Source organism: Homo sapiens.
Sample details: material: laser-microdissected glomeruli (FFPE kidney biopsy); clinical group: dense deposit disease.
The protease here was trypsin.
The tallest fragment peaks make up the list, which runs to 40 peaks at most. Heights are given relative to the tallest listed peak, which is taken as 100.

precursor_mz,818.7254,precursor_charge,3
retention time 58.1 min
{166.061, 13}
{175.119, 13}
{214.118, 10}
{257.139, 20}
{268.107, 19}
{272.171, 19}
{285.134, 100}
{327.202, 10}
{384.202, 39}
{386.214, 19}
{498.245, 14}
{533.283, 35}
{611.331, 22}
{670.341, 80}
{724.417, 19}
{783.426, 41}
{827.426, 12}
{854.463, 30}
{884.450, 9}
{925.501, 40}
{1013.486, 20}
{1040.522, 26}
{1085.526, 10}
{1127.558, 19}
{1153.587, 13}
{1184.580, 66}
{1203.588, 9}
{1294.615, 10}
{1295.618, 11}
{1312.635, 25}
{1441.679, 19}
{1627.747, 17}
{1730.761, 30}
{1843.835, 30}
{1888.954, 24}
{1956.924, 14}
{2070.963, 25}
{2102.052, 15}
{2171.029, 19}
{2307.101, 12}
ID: FHVNLLCGEEQGSDAALHFNPR 99%
Mass error: -0.1 ppm
Explained intensity: 88%
Bonds covered: 21 of 21
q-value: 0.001
Source protein: Galectin-7 (LGALS7, P47929)
Order not fixed by the main ion series: none
Peak identities: [(175.119, "y(1)"), (272.171, "y(2)"), (386.214, "y(3)"), (533.283, "y(4)"), (670.341, "y(5)"), (783.426, "y(6)"), (854.463, "y(7)"), (925.501, "y(8)"), (1040.522, "y(9)"), (1127.558, "y(10)"), (1184.580, "y(11)"), (1312.635, "y(12)"), (1441.679, "y(13)"), (1627.747, "y(15)"), (1730.761, "y(16)"), (1843.835, "y(17)"), (1956.924, "y(18)"), (2070.963, "y(19)"), (1085.526, "y(20)^2+"), (2307.101, "y(21)"), (285.134, "b(2)"), (384.202, "b(3)"), (498.245, "b(4)"), (611.331, "b(5)"), (724.417, "b(6)"), (827.426, "b(7)"), (884.450, "b(8)"), (1013.486, "b(9)"), (1295.618, "y(12)-17"), (257.139, "a(2)"), (214.118, "VN internal"), (327.202, "VNL internal")]